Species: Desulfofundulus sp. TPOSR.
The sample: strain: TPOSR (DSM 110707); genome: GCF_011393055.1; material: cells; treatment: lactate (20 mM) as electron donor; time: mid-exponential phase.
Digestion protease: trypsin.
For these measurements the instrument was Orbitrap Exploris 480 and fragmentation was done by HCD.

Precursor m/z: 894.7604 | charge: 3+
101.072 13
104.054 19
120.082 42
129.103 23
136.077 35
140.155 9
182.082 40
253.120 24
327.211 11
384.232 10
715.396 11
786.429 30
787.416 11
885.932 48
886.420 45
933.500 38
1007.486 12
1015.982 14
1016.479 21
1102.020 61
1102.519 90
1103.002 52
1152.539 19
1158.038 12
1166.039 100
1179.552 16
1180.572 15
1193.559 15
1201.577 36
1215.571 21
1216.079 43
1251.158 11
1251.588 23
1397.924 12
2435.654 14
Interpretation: RLNPSFAFMDSSFNRPYGDQVAY
Reliability: 0.99
Competing matches: none in contention
Mods: none; Molecular formula: C121H172N32O36S; Monoisotopic mass: 2681.2333 Da; Precursor error: +9.7 ppm; Intensity explained: 69%; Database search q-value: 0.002; Precursor neutral mass: 2681.259 Da
Peaks accounted for:
182.082  y1
253.120  y2
384.232  b3
715.396  b6
786.429  b7
933.500  b8
1179.552  b10
885.932  b15^2+
1015.982  b17^2+
1102.020  b19^2+
1166.039  b20^2+
1215.571  b21^2+
1007.486  b17-17^2+
101.072  imm. Q
104.054  imm. M
120.082  imm. F
136.077  imm. Y
1016.479  b17^2+ M+1
1102.519  b19^2+ M+1
1216.079  b21^2+ M+1